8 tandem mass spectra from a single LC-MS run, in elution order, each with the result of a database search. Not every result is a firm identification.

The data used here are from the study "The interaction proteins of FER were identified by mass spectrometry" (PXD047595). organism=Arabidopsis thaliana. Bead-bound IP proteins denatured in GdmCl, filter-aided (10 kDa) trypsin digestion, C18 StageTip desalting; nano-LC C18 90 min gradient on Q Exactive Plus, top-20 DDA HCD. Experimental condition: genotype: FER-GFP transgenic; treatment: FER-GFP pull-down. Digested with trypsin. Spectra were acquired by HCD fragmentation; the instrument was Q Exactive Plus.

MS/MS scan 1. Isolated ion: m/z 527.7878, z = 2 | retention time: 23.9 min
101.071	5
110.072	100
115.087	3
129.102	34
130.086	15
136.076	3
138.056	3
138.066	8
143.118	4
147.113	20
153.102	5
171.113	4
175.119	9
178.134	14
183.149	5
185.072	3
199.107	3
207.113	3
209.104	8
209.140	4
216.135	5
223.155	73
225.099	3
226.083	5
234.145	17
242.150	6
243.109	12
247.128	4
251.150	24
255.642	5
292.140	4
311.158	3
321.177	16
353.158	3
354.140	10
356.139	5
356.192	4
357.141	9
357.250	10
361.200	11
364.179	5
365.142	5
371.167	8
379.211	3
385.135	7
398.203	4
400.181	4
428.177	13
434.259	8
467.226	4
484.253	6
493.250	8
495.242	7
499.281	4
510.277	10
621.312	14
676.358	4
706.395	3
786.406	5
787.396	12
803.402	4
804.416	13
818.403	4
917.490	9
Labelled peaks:
- 147.113: y1
- 234.145: y2
- 321.177: y3
- 434.259: y4
- 676.358: y6
- 804.416: y7
- 917.490: y8
- 251.150: b2
- 379.211: b3
- 493.250: b4
- 247.128: b4++
- 621.312: b5
- 311.158: b5++
- 129.102: y1-H2O
- 130.086: y1-NH3
- 216.135: y2-H2O
- 786.406: y7-H2O
- 787.396: y7-NH3
- 361.200: b3-H2O
- 223.155: a2
- 242.150: int. IQ
- 243.109: int. QN
- 356.192: int. IQN
- 371.167: int. QNQ
- 484.253: int. IQNQ
- 101.071: immonium Q
- 110.072: immonium H
Ranked matches:
#1 HIQNQLSSK (confidence 0.99)
Chemical formula: C44H75N15O15
Error: +4.1 ppm

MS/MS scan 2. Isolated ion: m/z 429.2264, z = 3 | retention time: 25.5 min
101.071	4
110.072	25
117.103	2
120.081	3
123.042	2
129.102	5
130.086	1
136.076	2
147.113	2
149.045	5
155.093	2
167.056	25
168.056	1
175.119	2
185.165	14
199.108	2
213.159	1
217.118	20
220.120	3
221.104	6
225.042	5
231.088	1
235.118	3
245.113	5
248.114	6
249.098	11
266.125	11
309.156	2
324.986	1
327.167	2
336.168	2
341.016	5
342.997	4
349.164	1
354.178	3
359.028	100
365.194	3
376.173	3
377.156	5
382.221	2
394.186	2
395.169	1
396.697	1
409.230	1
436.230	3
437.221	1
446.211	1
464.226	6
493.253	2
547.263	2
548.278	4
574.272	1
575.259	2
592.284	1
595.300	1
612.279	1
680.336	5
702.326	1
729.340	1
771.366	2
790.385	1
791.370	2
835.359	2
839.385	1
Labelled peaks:
- 217.118: y2
- 354.178: y3
- 680.336: y6
- 213.159: b2
- 199.108: y2-H2O
- 336.168: y3-H2O
- 464.226: y4-H2O
- 790.385: y7-H2O
- 791.370: y7-NH3
- 185.165: a2
- 309.156: int. QPT-H2O
- 327.167: int. QPT
- 365.194: int. VQH
- 394.186: int. QHQ
- 493.253: int. VQHQ
- 101.071: immonium Q
- 110.072: immonium H
Ranked matches:
#1 LVQHQPTQHPT (confidence 0.80)

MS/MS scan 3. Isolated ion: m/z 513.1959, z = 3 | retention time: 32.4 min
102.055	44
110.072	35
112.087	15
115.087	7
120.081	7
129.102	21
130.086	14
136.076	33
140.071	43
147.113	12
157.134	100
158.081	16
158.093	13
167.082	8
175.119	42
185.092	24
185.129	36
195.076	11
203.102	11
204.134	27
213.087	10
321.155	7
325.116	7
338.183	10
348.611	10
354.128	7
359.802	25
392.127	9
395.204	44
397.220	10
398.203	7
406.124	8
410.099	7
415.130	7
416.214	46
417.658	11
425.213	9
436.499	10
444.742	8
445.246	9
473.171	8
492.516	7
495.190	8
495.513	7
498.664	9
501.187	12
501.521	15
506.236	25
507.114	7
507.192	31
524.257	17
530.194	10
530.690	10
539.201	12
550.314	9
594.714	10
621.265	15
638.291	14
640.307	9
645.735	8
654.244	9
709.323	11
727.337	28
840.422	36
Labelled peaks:
- 175.119: y1
- 338.183: y2
- 395.204: y3
- 638.291: y5
- 709.323: y6
- 539.201: y9++
- 654.244: y11++
- 436.499: y11+++
- 158.093: y1-NH3
- 321.155: y2-NH3
- 506.236: y4-H2O
- 621.265: y5-NH3
- 473.171: y8-H2O++
- 530.194: y9-H2O++
- 530.690: y9-NH3++
- 594.714: y10-H2O++
- 645.735: y11-NH3++
- 213.087: b2-H2O
- 102.055: a1
- 203.102: a2
- 507.192: precursor-H2O+++
- 112.087: immonium R-NH3
- 136.076: immonium Y
Ranked matches:
#1 ETTENESANEGYR with a calcium ion in place of two protons (+37.947 Da); the site is not settled (confidence 0.90)

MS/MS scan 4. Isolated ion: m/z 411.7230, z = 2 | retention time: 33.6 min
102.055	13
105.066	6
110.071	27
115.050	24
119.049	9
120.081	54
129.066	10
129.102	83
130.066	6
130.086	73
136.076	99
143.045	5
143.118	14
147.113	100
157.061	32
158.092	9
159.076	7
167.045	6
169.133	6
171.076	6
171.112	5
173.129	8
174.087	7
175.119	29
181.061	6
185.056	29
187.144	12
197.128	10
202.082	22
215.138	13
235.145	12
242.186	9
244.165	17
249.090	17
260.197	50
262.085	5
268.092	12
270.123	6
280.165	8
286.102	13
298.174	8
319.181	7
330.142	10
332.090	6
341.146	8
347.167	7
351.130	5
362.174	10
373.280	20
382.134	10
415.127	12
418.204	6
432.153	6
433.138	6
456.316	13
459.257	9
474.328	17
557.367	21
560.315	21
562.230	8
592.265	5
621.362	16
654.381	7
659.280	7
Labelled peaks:
- 147.113: y1
- 260.197: y2
- 373.280: y3
- 474.328: y4
- 621.362: y5
- 202.082: b2
- 129.102: y1-H2O
- 130.086: y1-NH3
- 242.186: y2-H2O
- 456.316: y4-H2O
- 557.367: y5-CH4SO
- 185.056: b2-NH3
- 332.090: b3-NH3
- 432.153: b4-H2O
- 433.138: b4-NH3
- 174.087: a2
- 362.174: int. M[Oxidation]TL
Ranked matches:
#1 SNM[Oxidation]TLLK (confidence 0.99)
Chemical formula: C34H63N9O12S
Error: -0.3 ppm

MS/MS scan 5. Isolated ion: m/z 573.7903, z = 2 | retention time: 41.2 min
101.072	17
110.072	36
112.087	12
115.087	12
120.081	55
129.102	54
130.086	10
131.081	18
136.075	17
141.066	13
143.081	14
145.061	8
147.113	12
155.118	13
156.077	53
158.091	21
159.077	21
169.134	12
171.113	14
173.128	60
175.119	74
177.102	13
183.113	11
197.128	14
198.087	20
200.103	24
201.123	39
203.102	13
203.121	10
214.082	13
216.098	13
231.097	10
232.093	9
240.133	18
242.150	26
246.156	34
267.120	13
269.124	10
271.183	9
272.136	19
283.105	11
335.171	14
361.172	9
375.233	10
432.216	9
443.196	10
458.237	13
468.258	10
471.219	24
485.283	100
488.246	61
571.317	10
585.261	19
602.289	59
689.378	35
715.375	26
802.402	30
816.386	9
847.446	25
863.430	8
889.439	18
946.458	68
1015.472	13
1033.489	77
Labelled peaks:
- 175.119: y1
- 488.246: y4
- 602.289: y5
- 715.375: y6
- 802.402: y7
- 889.439: y8
- 946.458: y9
- 1033.489: y10
- 201.123: b2
- 158.091: y1-NH3
- 471.219: y4-NH3
- 585.261: y5-NH3
- 1015.472: y10-H2O
- 183.113: b2-H2O
- 240.133: b3-H2O
- 173.128: a2
- 145.061: int. SG
- 214.082: int. SGS-H2O
- 232.093: int. SGS
- 112.087: immonium R-NH3
Ranked matches:
#1 ISGSSINPSER (confidence 0.99)
Chemical formula: C46H79N15O19
Error: -1.4 ppm

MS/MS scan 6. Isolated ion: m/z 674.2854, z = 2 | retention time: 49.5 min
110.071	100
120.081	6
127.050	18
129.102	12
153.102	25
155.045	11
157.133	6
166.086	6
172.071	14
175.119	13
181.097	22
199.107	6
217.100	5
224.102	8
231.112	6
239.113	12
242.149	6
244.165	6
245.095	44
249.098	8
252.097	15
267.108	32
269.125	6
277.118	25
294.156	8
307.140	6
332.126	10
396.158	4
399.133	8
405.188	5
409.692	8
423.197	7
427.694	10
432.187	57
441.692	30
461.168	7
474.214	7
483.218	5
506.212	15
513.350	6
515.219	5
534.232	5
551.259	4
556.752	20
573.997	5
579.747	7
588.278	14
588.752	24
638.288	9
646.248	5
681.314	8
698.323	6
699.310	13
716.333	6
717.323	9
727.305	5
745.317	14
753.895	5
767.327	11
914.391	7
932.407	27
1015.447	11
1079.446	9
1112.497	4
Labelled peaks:
- 166.086: y1
- 432.187: y3
- 588.278: y5
- 716.333: y6
- 423.197: y7++
- 932.407: y8
- 1079.446: y9
- 588.752: y10++
- 172.071: b2
- 269.125: b3
- 277.118: y2-H2O
- 698.323: y6-H2O
- 699.310: y6-NH3
- 914.391: y8-H2O
- 1015.447: y9-CH4SO
- 1112.497: y10-CH4SO
- 556.752: y10-CH4SO++
- 579.747: y10-H2O++
- 155.045: b2-NH3
- 252.097: b3-NH3
- 399.133: b4-NH3
- 217.100: int. PM[Oxidation]-CO
- 239.113: int. HE-CO
- 245.095: int. PM[Oxidation]
- 249.098: int. HE-H2O
- 267.108: int. HE
- 294.156: int. GVH
- 332.126: int. PM[Oxidation]S
- 461.168: int. PM[Oxidation]SE
- 646.248: int. PM[Oxidation]SEQG
- 110.071: immonium H
- 120.081: immonium F
Ranked matches:
#1 GNPM[Oxidation]SEQGVHEF (confidence 0.99)
Chemical formula: C56H82N16O21S
Error: +0.1 ppm

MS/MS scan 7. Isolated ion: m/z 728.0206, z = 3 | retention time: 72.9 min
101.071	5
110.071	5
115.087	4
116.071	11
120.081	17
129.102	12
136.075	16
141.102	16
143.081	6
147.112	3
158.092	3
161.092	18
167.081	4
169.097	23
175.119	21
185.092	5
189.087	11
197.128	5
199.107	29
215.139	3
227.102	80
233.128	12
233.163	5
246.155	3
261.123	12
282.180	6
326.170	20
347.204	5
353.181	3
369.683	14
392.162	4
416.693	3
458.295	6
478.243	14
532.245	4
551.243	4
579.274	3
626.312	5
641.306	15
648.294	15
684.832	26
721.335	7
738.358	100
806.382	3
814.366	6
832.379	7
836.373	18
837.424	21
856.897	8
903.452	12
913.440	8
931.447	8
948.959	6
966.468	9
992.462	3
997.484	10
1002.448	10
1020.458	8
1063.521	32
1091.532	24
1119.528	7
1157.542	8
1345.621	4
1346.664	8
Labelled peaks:
- 175.119: y1
- 246.155: y2
- 347.204: y3
- 478.243: y4
- 641.306: y5
- 738.358: y6
- 369.683: y6++
- 837.424: y7
- 966.468: y8
- 1063.521: y9
- 1346.664: y12
- 856.897: y15++
- 913.440: y16++
- 948.959: y17++
- 997.484: y18++
- 189.087: b2
- 836.373: b8
- 1020.458: b10
- 1119.528: b11
- 1345.621: b13
- 158.092: y1-NH3
- 721.335: y6-NH3
- 1002.448: b10-H2O
- 161.092: a2
- 992.462: a10
- 1091.532: a11
- 141.102: int. PA-CO
- 167.081: int. SP-H2O
- 169.097: int. PA
- 185.092: int. SP
- 197.128: int. VP
- 199.107: int. PE-CO
- 215.139: int. LT
- 227.102: int. PE
- 233.128: int. PY-CO
- 261.123: int. PY
- 282.180: int. PAL
- 326.170: int. VPE
- 392.162: int. PYM
- 648.294: int. PALTQD[Cation:Na]
- 101.071: immonium Q
- 136.075: immonium Y
Ranked matches:
#1 TSPALTQDPSVPEVPYMTAR plus a sodium ion in place of a proton (+21.982 Da), site not determined (confidence 0.90)

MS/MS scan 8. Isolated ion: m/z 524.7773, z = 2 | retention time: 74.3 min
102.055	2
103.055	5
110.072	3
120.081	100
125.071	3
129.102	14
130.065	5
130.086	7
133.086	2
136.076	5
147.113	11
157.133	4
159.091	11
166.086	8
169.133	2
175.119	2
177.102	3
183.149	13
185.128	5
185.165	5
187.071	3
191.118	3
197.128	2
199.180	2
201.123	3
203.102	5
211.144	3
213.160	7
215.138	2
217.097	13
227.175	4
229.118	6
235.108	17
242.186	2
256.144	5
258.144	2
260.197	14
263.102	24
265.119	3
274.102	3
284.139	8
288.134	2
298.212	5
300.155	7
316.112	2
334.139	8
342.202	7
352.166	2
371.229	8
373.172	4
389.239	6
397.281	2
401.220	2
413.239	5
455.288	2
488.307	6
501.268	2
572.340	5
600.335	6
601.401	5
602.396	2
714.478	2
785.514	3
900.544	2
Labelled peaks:
- 166.086: y1
- 352.166: y2
- 501.268: b5
- 600.335: b6
- 211.144: b2-NH3
- 572.340: a6
- 274.102: int. SGE
- 373.172: int. VSGE
- 102.055: immonium E
- 120.081: immonium F
- 159.091: immonium W
Ranked matches:
#1 KVSGEVPWF (confidence 0.65)